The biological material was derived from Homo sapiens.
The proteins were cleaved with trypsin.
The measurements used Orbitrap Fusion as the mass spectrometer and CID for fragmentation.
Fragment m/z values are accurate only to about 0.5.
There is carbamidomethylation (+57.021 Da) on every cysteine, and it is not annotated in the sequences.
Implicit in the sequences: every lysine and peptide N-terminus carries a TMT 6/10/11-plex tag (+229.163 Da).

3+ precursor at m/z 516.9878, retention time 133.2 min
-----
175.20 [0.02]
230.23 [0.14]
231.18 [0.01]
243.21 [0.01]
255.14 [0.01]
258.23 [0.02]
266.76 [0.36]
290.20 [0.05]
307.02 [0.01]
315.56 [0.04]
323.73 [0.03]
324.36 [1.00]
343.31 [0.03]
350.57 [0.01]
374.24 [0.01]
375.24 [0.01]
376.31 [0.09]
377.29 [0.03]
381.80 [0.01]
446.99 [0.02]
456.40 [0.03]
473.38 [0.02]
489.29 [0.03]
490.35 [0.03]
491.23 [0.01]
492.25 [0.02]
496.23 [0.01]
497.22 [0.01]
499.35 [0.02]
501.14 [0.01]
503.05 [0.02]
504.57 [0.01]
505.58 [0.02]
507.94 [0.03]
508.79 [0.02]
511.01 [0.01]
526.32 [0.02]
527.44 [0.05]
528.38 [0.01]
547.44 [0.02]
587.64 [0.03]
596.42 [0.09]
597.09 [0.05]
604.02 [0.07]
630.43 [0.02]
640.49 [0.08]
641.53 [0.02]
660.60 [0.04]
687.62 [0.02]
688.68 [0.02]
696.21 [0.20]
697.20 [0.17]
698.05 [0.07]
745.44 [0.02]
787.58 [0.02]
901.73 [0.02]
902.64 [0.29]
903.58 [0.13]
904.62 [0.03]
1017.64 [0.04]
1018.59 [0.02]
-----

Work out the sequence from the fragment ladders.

The precursor m/z of 516.9878 at charge 3+ translates to a neutral mass of 1547.942 Da.

b series, N-terminal residue first, counted from a proton (1.007):
b1 343.31: +342.30 = L/I with the terminal +229.16
b2 456.40: +113.09 = L/I
b3 527.44: +71.04 = A
b4 640.49: +113.05 = L/I
b5 787.58: +147.09 = F
b6 902.64: +115.06 = D
b7 1017.64: +115.00 = D
The gap from the last b ion to the whole peptide (MH+, less water) is 513.30, which corresponds to a gap that may be K(+229.16) + R (this step gives no order)

Result: LLALFDD<gap 513.30>, incomplete where a mass is shown. L stands for leucine or isoleucine, which have the same mass.

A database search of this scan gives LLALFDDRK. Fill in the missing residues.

513.30 = RK(+229.16) (calculated 513.359)
The peptide's calculated mass is 1547.944 Da.

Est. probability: 99%
Labelled peaks: 266.76 -> y2++, 324.36 -> y3++, 343.31 -> b1, 376.31 -> y1, 377.29 -> y1 isotope, 456.40 -> b2, 527.44 -> b3, 528.38 -> b3 isotope, 587.64 -> b8++, 604.02 -> y8++, 640.49 -> b4, 641.53 -> b4 isotope, 787.58 -> b5, 902.64 -> b6, 903.58 -> b6 isotope, 1017.64 -> b7, 1018.59 -> b7 isotope